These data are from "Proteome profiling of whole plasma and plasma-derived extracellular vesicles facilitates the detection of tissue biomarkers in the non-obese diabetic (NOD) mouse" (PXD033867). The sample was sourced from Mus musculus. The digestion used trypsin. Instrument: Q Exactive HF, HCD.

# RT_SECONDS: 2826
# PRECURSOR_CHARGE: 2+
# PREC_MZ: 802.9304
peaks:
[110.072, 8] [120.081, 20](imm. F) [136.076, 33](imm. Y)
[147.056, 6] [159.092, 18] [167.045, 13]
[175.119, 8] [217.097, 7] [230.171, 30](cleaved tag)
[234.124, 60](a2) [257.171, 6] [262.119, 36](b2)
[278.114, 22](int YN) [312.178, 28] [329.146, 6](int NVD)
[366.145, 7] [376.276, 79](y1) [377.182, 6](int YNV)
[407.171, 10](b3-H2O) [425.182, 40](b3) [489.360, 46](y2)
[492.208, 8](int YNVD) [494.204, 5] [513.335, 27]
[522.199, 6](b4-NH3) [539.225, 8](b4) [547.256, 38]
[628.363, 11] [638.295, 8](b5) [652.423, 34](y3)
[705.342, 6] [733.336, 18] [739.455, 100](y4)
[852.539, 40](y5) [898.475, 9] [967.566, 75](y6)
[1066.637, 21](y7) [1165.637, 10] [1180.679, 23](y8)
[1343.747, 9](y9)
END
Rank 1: NFYNVDISYLK[+229.1629], 0.99
Elemental formula: C73[13C]4H114N15[15N]O21
Calculated mass: 1603.8449 Da
Error: +0.8 ppm
Bond coverage: 9 of 10
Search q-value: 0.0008
Stretches of unproven order: N1-F2